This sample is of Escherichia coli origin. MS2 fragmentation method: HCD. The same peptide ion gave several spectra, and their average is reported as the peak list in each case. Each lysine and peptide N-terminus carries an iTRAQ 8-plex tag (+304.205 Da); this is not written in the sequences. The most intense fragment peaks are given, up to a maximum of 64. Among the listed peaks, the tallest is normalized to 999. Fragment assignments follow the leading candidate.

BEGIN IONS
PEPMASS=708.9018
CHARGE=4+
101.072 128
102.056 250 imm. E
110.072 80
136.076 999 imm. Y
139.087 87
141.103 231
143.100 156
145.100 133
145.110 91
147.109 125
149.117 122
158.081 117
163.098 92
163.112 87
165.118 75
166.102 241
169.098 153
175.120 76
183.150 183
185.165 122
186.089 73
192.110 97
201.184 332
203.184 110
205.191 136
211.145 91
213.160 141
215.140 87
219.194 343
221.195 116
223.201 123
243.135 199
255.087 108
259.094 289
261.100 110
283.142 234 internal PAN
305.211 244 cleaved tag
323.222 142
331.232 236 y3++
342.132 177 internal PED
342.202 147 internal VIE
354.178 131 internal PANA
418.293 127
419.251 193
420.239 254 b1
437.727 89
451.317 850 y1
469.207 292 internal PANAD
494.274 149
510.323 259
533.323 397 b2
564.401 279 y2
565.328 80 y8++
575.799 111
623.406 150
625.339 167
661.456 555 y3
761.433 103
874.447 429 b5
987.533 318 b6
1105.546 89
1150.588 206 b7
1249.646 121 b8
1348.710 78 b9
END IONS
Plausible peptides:
1. DLPEDIYVVIEIPANADPIK (confidence 99%)
Chemical formula: C116[13C]14H210N28[15N]2O39; Source protein: Inorganic pyrophosphatase (ppa, P0A7A9); Location: 11-30; Organism: Escherichia coli